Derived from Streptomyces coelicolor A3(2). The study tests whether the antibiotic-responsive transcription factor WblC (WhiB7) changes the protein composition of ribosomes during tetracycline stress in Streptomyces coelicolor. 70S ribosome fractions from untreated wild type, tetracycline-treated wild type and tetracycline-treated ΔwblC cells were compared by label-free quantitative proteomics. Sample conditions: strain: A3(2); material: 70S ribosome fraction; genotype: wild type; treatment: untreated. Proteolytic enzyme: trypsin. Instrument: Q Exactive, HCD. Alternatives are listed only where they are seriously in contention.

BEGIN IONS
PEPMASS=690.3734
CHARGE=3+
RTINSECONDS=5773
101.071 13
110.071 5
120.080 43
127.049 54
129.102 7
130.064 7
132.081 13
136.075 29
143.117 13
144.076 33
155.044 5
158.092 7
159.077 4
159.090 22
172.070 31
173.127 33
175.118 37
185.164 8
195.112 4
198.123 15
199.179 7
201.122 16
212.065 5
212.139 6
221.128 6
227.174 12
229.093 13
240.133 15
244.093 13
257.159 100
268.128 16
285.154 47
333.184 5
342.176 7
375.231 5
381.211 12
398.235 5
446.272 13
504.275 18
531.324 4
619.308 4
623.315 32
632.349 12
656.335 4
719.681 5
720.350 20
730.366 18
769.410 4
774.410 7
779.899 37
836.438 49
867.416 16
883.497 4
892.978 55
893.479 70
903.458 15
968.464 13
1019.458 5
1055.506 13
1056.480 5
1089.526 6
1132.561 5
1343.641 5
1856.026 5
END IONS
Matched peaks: 175.118 = y1; 333.184 = y3; 446.272 = y4; 632.349 = y5; 774.410 = y7; 903.458 = y8; 1089.526 = y10; 623.315 = y11(2+); 730.366 = y13(2+); 779.899 = y14(2+); 836.438 = y15(2+); 892.978 = y16(2+); 172.070 = b1; 285.154 = b2; 398.235 = b3; 158.092 = y1-NH3; 1343.641 = y12-NH3; 268.128 = b2-NH3; 381.211 = b3-NH3; 144.076 = a1; 257.159 = a2; 159.077 = SA internal; 173.127 = LS-CO internal; 199.179 = LL-CO internal; 201.122 = LS internal; 227.174 = LL internal; 159.090 = immonium W; 893.479 = y16(2+) M+1
Best hit: [+57.0215]-NLLLVVDRADEAAWLSAR 0.75